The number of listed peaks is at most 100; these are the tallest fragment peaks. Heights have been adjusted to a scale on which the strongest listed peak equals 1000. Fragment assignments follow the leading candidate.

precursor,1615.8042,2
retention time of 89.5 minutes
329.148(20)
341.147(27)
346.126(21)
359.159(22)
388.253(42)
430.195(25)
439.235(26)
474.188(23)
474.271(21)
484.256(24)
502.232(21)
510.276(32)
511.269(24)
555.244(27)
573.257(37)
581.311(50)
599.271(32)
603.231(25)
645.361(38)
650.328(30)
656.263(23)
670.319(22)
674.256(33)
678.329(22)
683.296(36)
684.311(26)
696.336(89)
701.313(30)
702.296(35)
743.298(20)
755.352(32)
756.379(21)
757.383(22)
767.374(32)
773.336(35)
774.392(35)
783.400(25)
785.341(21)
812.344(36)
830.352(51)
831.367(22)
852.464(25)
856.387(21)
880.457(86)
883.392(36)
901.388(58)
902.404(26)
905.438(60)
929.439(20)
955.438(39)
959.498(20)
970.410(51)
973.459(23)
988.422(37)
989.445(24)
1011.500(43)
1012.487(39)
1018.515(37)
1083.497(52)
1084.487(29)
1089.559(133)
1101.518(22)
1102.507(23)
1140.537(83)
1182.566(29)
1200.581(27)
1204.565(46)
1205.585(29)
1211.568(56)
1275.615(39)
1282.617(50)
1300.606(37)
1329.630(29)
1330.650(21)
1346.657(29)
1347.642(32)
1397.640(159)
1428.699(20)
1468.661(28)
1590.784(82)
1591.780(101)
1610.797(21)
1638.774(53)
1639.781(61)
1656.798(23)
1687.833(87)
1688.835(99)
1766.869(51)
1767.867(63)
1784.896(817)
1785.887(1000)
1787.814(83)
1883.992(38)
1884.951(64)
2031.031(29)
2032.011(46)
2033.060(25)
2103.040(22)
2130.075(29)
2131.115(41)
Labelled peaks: 388.25: y4 | 645.36: y7 +AAD | 774.39: y8 +E | 905.44: y9 +M | 1018.52: y10 +I | 1089.56: y11 +A | 1204.57: y12 +D | 1275.62: y13 +A | 1346.66: y14 +A | 1590.78: y16 +PF | 1687.83: y17 +P | 1784.90: y18 +P | 1883.99: y19 +V | 2031.03: y20 +F | 2130.08: y21 +V | 573.26: b6 | 701.31: b8 +GA | 830.35: b9 +E | 901.39: b10 +A | 988.42: b11 +S | 1101.52: b12 +I | 1200.58: b13 +V | 1347.64: b14 +F | 1884.95: b19 | 756.38: y8-H2O | 757.38: y8-NH3 | 1766.87: y18-H2O | 1767.87: y18-NH3 | 555.24: b6-H2O | 683.30: b8-H2O | 812.34: b9-H2O | 883.39: b10-H2O | 970.41: b11-H2O | 1083.50: b12-H2O | 1182.57: b13-H2O | 1329.63: b14-H2O | 1428.70: b15-H2O | 329.15: internal GAEA | 346.13: internal DET | 439.24: internal PPPF | 484.26: internal PPFAA | 502.23: internal PFAAD | 581.31: internal PPPFAA | 1591.78: y16 isotope | 1688.84: y17 isotope | 1785.89: y18 isotope
Sequence: GAVDETGAEASIVFVPPPFAADAIMEAADAGIK (very strong, 99%)
Precursor error: +2.6 ppm | Share of listed intensity explained: 66% | Bonds covered: 20 of 32 | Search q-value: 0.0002 | Order not fixed by the main ion series: G1-T6, G7-A8, P18-F19, A27-D29, A30-K33

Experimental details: The sample analysed here came from Hyphomicrobium sp. MC8b. Protease: trypsin. Mass spectrometer used: Q Exactive HF.